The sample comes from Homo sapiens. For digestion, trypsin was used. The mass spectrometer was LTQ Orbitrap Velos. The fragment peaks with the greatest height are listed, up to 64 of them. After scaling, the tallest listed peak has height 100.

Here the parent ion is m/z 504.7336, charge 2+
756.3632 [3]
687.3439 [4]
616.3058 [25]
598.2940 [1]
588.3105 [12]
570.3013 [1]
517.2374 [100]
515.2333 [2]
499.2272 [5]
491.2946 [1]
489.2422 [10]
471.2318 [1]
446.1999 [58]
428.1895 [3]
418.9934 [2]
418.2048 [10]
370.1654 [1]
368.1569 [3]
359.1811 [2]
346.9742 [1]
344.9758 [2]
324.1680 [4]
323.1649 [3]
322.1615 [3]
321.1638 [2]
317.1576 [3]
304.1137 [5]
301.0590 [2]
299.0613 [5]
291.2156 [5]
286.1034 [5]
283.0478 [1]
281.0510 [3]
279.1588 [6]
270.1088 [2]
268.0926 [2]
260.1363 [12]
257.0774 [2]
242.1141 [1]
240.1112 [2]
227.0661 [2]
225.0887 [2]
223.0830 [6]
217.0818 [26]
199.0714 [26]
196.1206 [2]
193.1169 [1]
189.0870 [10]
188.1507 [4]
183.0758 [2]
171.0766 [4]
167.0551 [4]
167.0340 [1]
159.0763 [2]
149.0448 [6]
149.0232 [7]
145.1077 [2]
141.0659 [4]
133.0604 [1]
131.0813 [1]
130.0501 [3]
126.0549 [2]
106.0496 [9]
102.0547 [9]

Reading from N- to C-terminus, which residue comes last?
Serine, symbol S.

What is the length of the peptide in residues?
Residue count: 9.

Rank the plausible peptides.
[+144.1021]-DGEAVASES, 99%

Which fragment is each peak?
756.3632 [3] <b(7)-H2O>
687.3439 [4] <b(6)>
616.3058 [25] <b(5)>
598.2940 [1] <b(5)-H2O>
588.3105 [12] <a(5)>
570.3013 [1] <unassigned>
517.2374 [100] <b(4)>
515.2333 [2] <unassigned>
499.2272 [5] <b(4)-H2O>
491.2946 [1] <unassigned>
489.2422 [10] <a(4)>
471.2318 [1] <unassigned>
446.1999 [58] <b(3)>
428.1895 [3] <b(3)-H2O>
418.9934 [2] <unassigned>
418.2048 [10] <a(3)>
370.1654 [1] <unassigned>
368.1569 [3] <unassigned>
359.1811 [2] <unassigned>
346.9742 [1] <unassigned>
344.9758 [2] <unassigned>
324.1680 [4] <unassigned>
323.1649 [3] <unassigned>
322.1615 [3] <unassigned>
321.1638 [2] <unassigned>
317.1576 [3] <b(2)>
304.1137 [5] <y(3)-H2O>
301.0590 [2] <unassigned>
299.0613 [5] <unassigned>
291.2156 [5] <unassigned>
286.1034 [5] <unassigned>
283.0478 [1] <unassigned>
281.0510 [3] <unassigned>
279.1588 [6] <unassigned>
270.1088 [2] <unassigned>
268.0926 [2] <unassigned>
260.1363 [12] <b(1)>
257.0774 [2] <unassigned>
242.1141 [1] <unassigned>
240.1112 [2] <unassigned>
227.0661 [2] <unassigned>
225.0887 [2] <unassigned>
223.0830 [6] <unassigned>
217.0818 [26] <y(2)-H2O>
199.0714 [26] <unassigned>
196.1206 [2] <unassigned>
193.1169 [1] <unassigned>
189.0870 [10] <unassigned>
188.1507 [4] <unassigned>
183.0758 [2] <unassigned>
171.0766 [4] <unassigned>
167.0551 [4] <unassigned>
167.0340 [1] <unassigned>
159.0763 [2] <internal-AS>
149.0448 [6] <unassigned>
149.0232 [7] <unassigned>
145.1077 [2] <tag ion>
141.0659 [4] <internal-AS-H2O>
133.0604 [1] <unassigned>
131.0813 [1] <internal-AS-CO>
130.0501 [3] <unassigned>
126.0549 [2] <unassigned>
106.0496 [9] <y(1)>
102.0547 [9] <imm(E)>